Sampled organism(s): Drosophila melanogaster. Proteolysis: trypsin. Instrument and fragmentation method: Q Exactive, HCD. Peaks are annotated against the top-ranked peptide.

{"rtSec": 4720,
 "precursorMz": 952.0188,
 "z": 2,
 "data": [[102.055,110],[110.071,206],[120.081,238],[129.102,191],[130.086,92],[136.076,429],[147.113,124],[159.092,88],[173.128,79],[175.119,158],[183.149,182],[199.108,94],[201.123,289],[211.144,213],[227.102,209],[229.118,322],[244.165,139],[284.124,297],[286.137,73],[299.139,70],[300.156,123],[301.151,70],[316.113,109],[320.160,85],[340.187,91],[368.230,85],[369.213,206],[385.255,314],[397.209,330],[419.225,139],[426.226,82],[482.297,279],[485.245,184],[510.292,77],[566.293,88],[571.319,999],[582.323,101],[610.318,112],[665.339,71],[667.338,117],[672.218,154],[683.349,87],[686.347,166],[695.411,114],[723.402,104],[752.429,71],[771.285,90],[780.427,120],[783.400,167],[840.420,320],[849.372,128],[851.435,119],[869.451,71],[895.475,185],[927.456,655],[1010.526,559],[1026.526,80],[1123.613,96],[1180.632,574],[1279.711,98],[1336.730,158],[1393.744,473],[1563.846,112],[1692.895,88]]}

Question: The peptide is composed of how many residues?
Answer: 20 residues long.

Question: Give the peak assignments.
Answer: 175.119 is y1, 385.255 is y3, 571.319 is y5, 686.347 is y6, 783.400 is y7, 840.420 is y8, 1010.526 is y10, 1123.613 is y11, 1180.632 is y12, 1279.711 is y13, 1336.730 is y14, 1393.744 is y15, 1563.846 is y17, 1692.895 is y18, 895.475 is y19++, 211.144 is b2, 340.187 is b3, 397.209 is b4, 510.292 is b5, 723.402 is b8, 780.427 is b9, 368.230 is y3-NH3, 183.149 is a2, 369.213 is a4, 482.297 is a5, 695.411 is a8, 752.429 is a9, 199.108 is PE-CO internal, 227.102 is PE internal, 284.124 is PEG internal, 300.156 is EGL internal, 102.055 is imm. E

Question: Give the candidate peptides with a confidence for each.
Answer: LPEGLGGVGIGLGPN(+0.98)GEPLR
Confidence in the match: almost certain, 99%
Alternative assignments: none

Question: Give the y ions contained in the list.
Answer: y1, y3, y5, y6, y7, y8, y10, y11, y12, y13, y14, y15, y17, y18 and y19.

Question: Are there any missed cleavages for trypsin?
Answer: No, none.

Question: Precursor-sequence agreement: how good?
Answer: Calculated m/z: 952.0178; error: +1.0 ppm.

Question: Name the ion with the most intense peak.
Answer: Ion: y5. m/z: 571.319. Corresponds to the last 5 residues (GEPLR), charge 1+.